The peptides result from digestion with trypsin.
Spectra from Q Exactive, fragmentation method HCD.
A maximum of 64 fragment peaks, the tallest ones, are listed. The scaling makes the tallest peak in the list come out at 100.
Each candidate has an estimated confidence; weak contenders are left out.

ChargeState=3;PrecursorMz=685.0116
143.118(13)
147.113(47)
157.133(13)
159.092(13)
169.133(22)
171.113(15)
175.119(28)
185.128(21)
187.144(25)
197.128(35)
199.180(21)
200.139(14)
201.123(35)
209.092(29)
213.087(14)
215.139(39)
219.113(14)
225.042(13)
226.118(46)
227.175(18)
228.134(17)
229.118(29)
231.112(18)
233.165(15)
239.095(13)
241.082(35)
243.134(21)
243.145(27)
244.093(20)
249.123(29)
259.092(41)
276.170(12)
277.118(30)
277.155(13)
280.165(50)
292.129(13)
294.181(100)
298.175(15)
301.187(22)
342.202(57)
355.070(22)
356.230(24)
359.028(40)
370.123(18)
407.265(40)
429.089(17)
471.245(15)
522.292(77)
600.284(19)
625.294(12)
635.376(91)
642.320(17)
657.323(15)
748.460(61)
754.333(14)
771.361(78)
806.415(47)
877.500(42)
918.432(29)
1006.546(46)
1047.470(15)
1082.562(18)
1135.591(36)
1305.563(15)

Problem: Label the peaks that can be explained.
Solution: 147.11 y(1) +K, 294.18 y(2) +F, 407.27 y(3) +I, 522.29 y(4) +D, 635.38 y(5) +L, 748.46 y(6) +I, 877.50 y(7) +E, 1006.55 y(8) +E, 1135.59 y(9) +E, 243.15 b(2) +NK, 356.23 b(3) +L, 642.32 b(6) +GDN, 771.36 b(7) +E, 918.43 b(8) +F, 1047.47 b(9) +E, 1305.56 b(11) +EE, 276.17 y(2)-H2O, 277.16 y(2)-NH3, 226.12 b(2)-NH3, 625.29 b(6)-NH3, 754.33 b(7)-NH3, 143.12 int. LG-CO, 171.11 int. LG, 199.18 int. IL-CO, 201.12 int. LD-CO, 215.14 int. EI-CO, 227.18 int. IL, 229.12 int. LD, 241.08 int. EE-H2O, 243.13 int. EI, 244.09 int. NE, 249.12 int. EF-CO, 259.09 int. EE, 277.12 int. EF, 342.20 int. ILD, 471.25 int. EILD

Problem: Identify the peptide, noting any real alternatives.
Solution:
#1 NKLGDNEFEEEILDIFK | 0.99